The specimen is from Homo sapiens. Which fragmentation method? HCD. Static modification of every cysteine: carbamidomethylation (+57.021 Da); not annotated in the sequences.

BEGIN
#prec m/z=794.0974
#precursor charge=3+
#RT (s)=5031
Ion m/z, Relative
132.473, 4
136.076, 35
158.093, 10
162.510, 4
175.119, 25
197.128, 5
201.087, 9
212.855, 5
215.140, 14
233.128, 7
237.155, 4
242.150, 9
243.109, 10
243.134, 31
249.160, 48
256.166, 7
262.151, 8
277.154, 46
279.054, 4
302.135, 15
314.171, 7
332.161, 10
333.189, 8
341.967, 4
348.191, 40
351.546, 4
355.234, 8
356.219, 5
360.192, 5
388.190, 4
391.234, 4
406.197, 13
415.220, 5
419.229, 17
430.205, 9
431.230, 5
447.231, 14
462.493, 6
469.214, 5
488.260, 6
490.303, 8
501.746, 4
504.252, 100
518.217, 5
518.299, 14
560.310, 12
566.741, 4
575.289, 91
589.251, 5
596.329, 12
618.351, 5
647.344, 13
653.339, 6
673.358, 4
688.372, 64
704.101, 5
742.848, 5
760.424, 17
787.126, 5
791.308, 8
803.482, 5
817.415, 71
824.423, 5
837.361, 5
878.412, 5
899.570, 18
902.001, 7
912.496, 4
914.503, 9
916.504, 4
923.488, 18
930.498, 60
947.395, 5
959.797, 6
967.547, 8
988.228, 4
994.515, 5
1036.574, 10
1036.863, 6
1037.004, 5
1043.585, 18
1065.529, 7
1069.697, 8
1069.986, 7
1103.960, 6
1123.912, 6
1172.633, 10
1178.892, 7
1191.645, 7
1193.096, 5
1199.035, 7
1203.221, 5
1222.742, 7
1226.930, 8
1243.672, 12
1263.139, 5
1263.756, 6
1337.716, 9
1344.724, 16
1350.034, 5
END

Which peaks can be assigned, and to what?
immonium Y = 136.076; y1-NH3 = 158.093; y1 = 175.119; int. LT-H2O = 197.128; int. AE = 201.087; int. LT = 215.140; int. AAV = 242.150; int. AGN = 243.109; int. LE = 243.134; a2 = 249.160; int. LAA = 256.166; y2 = 262.151; b2 = 277.154; int. TAE = 302.135; int. AEI = 314.171; y3 = 333.189; b3 = 348.191; int. LAAV = 355.234; int. EIL = 356.219; int. LEY-H2O = 388.190; a4 = 391.234; int. LEY = 406.197; int. LTAE = 415.220; b4 = 419.229; y4-NH3 = 430.205; y4 = 447.231; a5 = 490.303; y5 = 504.252; b5 = 518.299; y6 = 575.289; y7 = 688.372; b7 = 760.424; y8 = 817.415; y9-H2O = 912.496; b8 = 923.488; y9 = 930.498; b9 = 1036.574; y10 = 1043.585; y11 = 1172.633; y12 = 1243.672; b12 = 1337.716; y13 = 1344.724

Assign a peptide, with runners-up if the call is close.
YLAAVLEYLTAEILELAGNASR, probability 99%

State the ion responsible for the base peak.
The peak at m/z 504.252 is the ion y5, which here means the last 5 residues (GNASR), charge 1+.

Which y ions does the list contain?
y1, y2, y3, y4, y5, y6, y7, y8, y9, y10, y11, y12 and y13.